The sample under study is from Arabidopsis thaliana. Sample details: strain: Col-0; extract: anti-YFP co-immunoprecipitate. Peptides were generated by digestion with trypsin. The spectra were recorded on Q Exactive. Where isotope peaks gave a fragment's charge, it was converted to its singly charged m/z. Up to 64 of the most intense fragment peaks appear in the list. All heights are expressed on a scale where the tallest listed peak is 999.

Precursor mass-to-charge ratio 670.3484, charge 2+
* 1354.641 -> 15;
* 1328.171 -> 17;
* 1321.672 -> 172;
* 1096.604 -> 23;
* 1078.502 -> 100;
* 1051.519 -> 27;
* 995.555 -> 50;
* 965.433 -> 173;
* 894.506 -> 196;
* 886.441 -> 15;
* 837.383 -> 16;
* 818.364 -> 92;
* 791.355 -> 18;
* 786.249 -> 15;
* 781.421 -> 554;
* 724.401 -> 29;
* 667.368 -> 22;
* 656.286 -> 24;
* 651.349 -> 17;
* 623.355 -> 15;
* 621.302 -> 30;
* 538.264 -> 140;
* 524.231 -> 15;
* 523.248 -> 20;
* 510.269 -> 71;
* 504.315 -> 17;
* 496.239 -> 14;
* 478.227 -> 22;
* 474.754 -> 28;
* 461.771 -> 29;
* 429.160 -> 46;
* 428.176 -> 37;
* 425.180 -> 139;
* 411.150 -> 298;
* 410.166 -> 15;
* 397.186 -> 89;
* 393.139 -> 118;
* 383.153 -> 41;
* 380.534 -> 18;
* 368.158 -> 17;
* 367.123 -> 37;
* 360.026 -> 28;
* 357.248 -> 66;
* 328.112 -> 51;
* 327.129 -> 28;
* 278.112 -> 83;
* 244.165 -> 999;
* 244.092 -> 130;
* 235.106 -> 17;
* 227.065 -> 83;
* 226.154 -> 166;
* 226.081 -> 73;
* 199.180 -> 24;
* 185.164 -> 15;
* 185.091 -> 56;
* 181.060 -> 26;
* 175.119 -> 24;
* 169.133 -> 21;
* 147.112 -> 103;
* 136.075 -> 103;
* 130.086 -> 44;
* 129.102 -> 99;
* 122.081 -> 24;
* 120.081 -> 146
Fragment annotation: 147.112 -> y1 +K; 244.165 -> y2 +P; 357.248 -> y3 +I; 504.315 -> y4 +F; 724.401 -> y6 +GY; 781.421 -> y7 +G; 894.506 -> y8 +L; 995.555 -> y9 +T; 1096.604 -> y10 +T; 244.092 -> b2 +QD; 129.102 -> y1-H2O; 130.086 -> y1-NH3; 226.154 -> y2-H2O; 226.081 -> b2-H2O; 227.065 -> b2-NH3; 327.129 -> b3-H2O; 328.112 -> b3-NH3; 428.176 -> b4-H2O; 429.160 -> b4-NH3; 656.286 -> b7-NH3; 818.364 -> b8-H2O; 965.433 -> b9-H2O; 278.112 -> int(GGY); 368.158 -> int(GYF); 425.180 -> int(GGYF); 120.081 -> Imm-F; 136.075 -> Imm-Y
Candidate: QDTTLGGYFIPK, 99%
Calculated monoisotopic mass: 1338.6820 Da; Precursor error: +0.2 ppm; Matched intensity: 68%; Backbone bonds with an ion: 9 of 11; Residues the ladder does not order: Q1-D2, G7-Y8